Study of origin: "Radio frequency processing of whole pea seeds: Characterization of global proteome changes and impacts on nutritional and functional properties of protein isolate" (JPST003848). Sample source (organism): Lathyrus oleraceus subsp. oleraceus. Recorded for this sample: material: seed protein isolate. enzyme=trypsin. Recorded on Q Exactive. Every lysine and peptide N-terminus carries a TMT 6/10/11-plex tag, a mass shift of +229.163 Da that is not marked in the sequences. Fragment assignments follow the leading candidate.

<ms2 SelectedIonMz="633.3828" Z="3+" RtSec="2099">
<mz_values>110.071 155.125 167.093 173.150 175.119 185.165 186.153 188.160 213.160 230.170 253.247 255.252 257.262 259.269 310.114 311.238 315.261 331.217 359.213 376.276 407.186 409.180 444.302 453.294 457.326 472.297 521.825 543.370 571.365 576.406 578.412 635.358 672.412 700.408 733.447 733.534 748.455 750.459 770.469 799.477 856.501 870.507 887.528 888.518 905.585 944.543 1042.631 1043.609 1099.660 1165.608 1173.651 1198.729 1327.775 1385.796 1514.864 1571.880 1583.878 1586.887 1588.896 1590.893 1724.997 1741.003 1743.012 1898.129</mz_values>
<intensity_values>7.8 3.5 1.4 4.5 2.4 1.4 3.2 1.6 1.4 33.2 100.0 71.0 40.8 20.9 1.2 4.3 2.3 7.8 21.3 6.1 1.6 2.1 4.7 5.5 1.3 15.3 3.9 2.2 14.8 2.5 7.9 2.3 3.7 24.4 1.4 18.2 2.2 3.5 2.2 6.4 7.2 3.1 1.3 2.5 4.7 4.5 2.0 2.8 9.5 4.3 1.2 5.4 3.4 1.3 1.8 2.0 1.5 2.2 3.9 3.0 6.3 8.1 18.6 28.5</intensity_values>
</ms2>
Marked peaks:
mz,ion
376.28,y1 +K
733.53,y2 +K
905.59,y4 +GD
453.29,y4++
1042.63,y5 +H
521.83,y5++
1099.66,y6 +G
1198.73,y7 +V
1327.78,y8 +E
770.47,y10++ +LV
359.21,b1 +E
472.30,b2 +L
571.37,b3 +V
700.41,b4 +E
799.48,b5 +V
856.50,b6 +G
1165.61,b9 +HGD
331.22,a1
444.30,a2
543.37,a3
672.41,a4
1898.13,precursor
310.11,int(HGD)
110.07,imm. H
230.17,whole tag
Call: ELVEVGHGDKK [secure, 99%]
Molecular formula: C76[13C]12H147N18[15N]3O24; Monoisotopic mass: 1897.1241 Da; Error: +1.3 ppm; Bonds covered: 9 of 10; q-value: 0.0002; Precursor neutral mass: 1897.127 Da